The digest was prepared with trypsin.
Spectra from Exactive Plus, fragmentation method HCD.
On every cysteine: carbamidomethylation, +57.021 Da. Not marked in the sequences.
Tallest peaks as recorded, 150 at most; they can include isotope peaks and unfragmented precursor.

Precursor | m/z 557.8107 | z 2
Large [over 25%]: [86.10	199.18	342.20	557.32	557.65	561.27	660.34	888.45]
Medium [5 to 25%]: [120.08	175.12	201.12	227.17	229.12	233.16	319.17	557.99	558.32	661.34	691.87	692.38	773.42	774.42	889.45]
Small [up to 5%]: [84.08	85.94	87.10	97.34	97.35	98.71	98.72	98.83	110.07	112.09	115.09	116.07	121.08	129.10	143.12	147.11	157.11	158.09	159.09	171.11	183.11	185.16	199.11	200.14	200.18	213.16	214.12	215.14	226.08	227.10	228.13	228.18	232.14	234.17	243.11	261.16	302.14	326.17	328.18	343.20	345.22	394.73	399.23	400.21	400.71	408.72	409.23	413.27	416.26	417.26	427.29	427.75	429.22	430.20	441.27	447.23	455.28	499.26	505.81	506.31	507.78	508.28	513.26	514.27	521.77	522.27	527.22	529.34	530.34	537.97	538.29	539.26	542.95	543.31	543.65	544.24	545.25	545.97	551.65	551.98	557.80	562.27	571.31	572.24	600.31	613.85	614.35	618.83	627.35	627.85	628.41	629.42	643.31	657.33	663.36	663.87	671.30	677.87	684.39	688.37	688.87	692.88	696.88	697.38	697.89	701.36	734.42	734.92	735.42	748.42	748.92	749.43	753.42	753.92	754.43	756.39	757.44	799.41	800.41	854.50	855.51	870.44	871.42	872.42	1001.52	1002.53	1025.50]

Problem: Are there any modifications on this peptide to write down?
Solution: None.

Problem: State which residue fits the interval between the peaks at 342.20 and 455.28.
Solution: The distance between the peaks is 113.08, which fits the residue mass of leucine or isoleucine (L/I), 113.08.

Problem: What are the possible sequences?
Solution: LIDLVNQSGR
Confidence: 90%

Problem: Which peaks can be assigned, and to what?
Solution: imm L/I 86.10; imm L/I+i 87.10; imm R-17 112.09; y1-18 157.11; y1-17 158.09; y1 175.12; internal LV-28 185.16; a2 199.18; a2+i 200.18; internal ID-28 201.12; internal LV 213.16; internal VN 214.12; b2 227.17; b2+i 228.18; internal ID 229.12; y2 232.14; internal NQ 243.11; y3-17 302.14; y3 319.17; internal DLV 328.18; b3 342.20; b3+i 343.20; a4 427.29; y4-18 429.22; y4-17 430.20; internal IDLV 441.27; y4 447.23; b4 455.28; y5-17 544.24; y5-17+i 545.25; y5 561.27; y5+i 562.27; y6-17 643.31; y6 660.34; y6+i 661.34; y7-17 756.39; y7 773.42; y7+i 774.42; y8-18 870.44; y8-17 871.42; y8-17+i 872.42; y8 888.45; y8+i 889.45; y9 1001.52; y9+i 1002.53

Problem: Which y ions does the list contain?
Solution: y1, y2, y3, y4, y5, y6, y7, y8 and y9.

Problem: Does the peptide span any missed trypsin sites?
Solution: None present.